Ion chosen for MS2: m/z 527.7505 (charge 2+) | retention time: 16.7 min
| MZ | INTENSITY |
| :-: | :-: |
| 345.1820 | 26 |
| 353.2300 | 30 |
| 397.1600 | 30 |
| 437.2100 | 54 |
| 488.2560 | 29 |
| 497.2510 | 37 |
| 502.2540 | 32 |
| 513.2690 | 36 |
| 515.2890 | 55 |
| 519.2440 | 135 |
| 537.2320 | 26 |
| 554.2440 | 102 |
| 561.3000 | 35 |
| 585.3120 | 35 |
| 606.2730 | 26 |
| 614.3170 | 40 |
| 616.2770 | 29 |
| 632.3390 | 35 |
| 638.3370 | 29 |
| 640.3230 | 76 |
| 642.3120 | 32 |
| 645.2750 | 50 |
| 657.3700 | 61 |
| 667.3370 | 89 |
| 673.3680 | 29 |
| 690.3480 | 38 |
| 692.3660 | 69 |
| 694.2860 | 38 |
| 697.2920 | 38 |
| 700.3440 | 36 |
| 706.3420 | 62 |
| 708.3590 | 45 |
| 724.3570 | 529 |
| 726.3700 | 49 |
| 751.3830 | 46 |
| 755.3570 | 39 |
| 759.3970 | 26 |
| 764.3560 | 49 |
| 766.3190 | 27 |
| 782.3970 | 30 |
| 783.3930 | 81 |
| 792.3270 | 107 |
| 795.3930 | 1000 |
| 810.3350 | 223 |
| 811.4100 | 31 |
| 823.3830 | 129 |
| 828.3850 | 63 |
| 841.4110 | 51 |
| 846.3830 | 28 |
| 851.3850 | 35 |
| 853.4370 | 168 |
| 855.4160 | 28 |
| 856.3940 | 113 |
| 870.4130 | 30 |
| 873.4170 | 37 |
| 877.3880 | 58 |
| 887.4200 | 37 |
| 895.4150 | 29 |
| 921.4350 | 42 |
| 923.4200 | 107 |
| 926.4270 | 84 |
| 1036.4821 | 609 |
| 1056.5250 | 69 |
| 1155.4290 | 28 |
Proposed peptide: QMAGLRDTY (prob. 0.99)
Mods: none
Chemical formula: C44H71N13O15S
Error: -4.6 ppm
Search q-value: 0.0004
Organism: Homo sapiens
Measured neutral mass: 1053.486 Da
Order not shown by the fragments: R6-T8
Explained peaks:
- 437.2100: b8^2
- 519.2440: precursor-NH3^2
- 537.2320: y4-NH3
- 554.2440: y4
- 640.3230: b6-NH3
- 667.3370: y5
- 706.3420: y6-H2O
- 724.3570: y6
- 755.3570: b7-NH3
- 795.3930: y7
- 855.4160: b8-H2O
- 856.3940: b8-NH3
- 873.4170: b8
- 926.4270: y8

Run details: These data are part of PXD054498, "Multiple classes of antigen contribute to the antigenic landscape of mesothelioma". The sample derives from Homo sapiens. Recorded for this sample: material: pleural effusion cells; clinical group: epithelioid malignant pleural mesothelioma; extract: HLA class I peptides (W6/32 immunoprecipitation). There was no protease digestion in this experiment. Spectra from Bruker Daltonics timsTOF series.